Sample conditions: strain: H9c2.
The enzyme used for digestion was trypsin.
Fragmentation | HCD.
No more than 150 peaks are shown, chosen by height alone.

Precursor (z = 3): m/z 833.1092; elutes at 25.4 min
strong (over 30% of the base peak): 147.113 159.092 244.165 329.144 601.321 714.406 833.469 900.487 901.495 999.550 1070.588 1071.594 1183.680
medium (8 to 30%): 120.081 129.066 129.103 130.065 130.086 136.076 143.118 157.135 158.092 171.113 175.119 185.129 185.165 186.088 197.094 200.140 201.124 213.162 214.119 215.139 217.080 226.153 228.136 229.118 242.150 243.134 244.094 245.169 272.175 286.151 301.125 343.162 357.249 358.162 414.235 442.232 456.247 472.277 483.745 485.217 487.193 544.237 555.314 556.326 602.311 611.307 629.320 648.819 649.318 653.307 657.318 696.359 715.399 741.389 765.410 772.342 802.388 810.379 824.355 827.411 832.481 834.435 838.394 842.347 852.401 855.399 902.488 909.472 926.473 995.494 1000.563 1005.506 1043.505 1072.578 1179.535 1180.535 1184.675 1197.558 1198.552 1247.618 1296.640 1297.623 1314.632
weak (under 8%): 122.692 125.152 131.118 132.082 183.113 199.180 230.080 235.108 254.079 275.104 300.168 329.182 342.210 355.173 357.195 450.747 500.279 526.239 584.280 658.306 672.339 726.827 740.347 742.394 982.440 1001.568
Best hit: VNDLLWNADSSVLAVWLEDLPK 99%
Mass error: +6.3 ppm
Intensity explained: 61%
Order not fixed by the main ion series: V1-N2, N7-A8, D9-V12
Matched peaks: y1 (147.113) | y2 (244.165) | y3 (357.249) | y4 (472.277) | y5 (601.321) | y6 (714.406) | y7 (900.487) | y7 2+ (450.747) | y8 (999.550) | y8 2+ (500.279) | y9 (1070.588) | y10 (1183.680) | b2 (214.119) | b3 (329.144) | b4 (442.232) | b5 (555.314) | b6 (741.389) | b8 (926.473) | b12 (1314.632) | y1-H2O (129.103) | y1-NH3 (130.086) | y2-H2O (226.153) | b2-NH3 (197.094) | b11-H2O (1197.558) | a4 (414.235) | int. AV-CO (143.118) | int. LA-CO (157.135) | int. NA-CO (158.092) | int. AV (171.113) | int. LA (185.129) | int. VL-CO (185.165) | int. NA (186.088) | int. DL-CO (201.124) | int. VL (213.162) | int. LE-CO (215.139) | int. DL (229.118) | int. LE (243.134) | int. LW-CO (272.175) | int. LW (300.168) | int. NDL (343.162) | int. AVW (357.195) | int. LED (358.162) | int. NDLL (456.247) | int. WNAD (487.193) | int. WLED (544.237) | W immonium (159.092) | y2 isotope (245.169) | b6 isotope (742.394) | y7 isotope (901.495) | y9 isotope (1071.594) | y10 isotope (1184.675) | b11-H2O isotope (1198.552)